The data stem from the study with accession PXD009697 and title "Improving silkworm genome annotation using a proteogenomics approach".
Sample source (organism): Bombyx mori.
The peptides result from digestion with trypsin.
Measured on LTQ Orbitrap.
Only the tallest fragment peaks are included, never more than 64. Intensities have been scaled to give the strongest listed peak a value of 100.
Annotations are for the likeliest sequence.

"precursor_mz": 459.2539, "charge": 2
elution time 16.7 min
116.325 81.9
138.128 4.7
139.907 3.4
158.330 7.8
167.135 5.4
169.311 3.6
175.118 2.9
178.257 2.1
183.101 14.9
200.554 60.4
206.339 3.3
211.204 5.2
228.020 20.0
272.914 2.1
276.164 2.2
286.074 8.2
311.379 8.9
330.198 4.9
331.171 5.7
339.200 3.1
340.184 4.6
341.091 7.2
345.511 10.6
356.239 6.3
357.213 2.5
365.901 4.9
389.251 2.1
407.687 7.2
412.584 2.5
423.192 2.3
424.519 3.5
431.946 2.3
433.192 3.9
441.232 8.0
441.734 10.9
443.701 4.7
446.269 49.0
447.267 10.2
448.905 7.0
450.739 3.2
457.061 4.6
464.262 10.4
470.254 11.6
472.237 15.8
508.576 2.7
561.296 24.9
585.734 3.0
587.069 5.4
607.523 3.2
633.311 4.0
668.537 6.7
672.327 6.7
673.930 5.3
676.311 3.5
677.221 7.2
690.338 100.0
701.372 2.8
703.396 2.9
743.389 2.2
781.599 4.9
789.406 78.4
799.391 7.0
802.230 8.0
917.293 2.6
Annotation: 175.118 (y1) | 276.164 (y2) | 339.200 (b3-H2O) | 340.184 (b3-NH3) | 357.213 (b3) | 389.251 (y3) | 446.269 (y4) | 450.739 (parent-NH3++) | 472.237 (b4) | 561.296 (y5) | 672.327 (y6-H2O) | 690.338 (y6) | 743.389 (b7) | 789.406 (y7)
Candidates: {"KVEDGLTR": "high"}
PTMs: none | Molecular formula: C38H68N12O14 | Error: -5.0 ppm | Precursor neutral mass: 916.493 Da | Order taken from the database: none